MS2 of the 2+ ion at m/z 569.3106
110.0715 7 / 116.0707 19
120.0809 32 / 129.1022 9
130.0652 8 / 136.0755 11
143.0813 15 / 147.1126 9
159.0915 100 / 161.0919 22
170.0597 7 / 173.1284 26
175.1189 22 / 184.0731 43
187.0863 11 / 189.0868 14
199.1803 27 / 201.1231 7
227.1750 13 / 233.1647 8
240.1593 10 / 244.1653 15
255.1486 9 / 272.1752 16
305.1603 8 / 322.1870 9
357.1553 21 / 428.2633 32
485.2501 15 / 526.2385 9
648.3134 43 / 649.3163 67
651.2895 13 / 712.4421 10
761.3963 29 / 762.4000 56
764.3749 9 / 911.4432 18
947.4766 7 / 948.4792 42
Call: ILFISC[Carbamidomethyl]WAK
Certainty: confident, 99%
Precursor mass error: +1.2 ppm | Bond coverage: 4 of 8 | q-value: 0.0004 | Protein's organism: Phaffia rhodozyma | Precursor neutral mass: 1136.607 Da | Order taken from the database: S5-A8
Identified fragments: 120.0809 Imm-F, 129.1022 y1-H2O+, 147.1126 y1+, 159.0915 Imm-W, 199.1803 a2+, 201.1231 y2-NH3+, 227.1750 b2+, 651.2895 y5+, 764.3749 y6+, 911.4432 y7+
Another precursor seems to contribute: STWLYYFR (2+), giving 175.1189 y1+, 189.0868 b2+, 322.1870 y2+, 485.2501 y3+, 648.3134 y4+, 761.3963 y5+, 947.4766 y6+

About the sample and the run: Biological source: Phaffia rhodozyma. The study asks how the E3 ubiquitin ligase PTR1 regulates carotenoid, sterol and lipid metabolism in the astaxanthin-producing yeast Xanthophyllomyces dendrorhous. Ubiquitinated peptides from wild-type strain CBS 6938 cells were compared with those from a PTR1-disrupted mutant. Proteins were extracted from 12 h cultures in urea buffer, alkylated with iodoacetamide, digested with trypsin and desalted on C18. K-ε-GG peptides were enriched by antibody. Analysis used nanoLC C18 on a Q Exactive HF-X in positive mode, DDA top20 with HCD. The sample: strain: CBS 6938; material: cells; time: 12 h culture; extract: K-ε-GG ubiquitin remnant peptide enrichment. The sample was digested using trypsin. Fragmentation was carried out by HCD, with Q Exactive HF-X as the instrument.